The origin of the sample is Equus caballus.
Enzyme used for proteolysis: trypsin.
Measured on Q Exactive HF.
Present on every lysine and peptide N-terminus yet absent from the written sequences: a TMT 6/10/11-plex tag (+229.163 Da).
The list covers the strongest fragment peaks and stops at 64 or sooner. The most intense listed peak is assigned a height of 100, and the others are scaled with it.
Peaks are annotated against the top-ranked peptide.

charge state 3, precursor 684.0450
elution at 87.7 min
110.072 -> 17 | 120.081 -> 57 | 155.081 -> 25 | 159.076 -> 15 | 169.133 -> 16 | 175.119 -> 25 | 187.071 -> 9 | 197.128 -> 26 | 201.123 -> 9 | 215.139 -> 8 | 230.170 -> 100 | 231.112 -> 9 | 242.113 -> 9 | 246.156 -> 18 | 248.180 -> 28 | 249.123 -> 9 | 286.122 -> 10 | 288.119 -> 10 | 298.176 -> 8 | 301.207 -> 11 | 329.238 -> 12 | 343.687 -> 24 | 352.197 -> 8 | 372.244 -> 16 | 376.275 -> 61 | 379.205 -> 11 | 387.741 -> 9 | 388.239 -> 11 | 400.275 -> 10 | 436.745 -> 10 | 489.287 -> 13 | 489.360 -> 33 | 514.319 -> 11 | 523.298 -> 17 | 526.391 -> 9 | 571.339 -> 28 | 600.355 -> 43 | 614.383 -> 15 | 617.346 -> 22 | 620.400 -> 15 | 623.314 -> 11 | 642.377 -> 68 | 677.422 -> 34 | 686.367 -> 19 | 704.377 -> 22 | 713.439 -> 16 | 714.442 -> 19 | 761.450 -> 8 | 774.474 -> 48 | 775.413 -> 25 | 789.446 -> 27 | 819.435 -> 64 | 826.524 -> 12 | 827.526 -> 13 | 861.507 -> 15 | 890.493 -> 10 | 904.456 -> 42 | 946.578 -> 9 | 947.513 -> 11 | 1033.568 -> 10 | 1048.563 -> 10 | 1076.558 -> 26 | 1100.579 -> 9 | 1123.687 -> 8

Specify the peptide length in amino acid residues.
16 residues in total.

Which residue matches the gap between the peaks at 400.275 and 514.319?
The separation is 114.044, consistent with asparagine (N) at residue mass 114.043.

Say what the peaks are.
  376.275 y1 +K
  489.360 y2 +I
  620.400 y3 +M
  677.422 y4 +G
  774.474 y5 +P
  387.741 y5^2+
  861.507 y6 +S
  329.238 b1 +V
  400.275 b2 +A
  514.319 b3 +N
  571.339 b4 +G
  642.377 b5 +A
  789.446 b6 +F
  890.493 b7 +T
  947.513 b8 +G
  1076.558 b9 +E
  614.383 a5
  761.450 a6
  1048.563 a9
  242.113 SPG internal
  286.122 PGM internal
  288.119 TGE internal
  298.176 ISP internal
  120.081 imm F
  230.170 tag ion

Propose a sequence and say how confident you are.
#1 VANGAFTGEISPGMIK	99%

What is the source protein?
Triosephosphate isomerase (TPI1, F6TZS9), residues 107 to 122.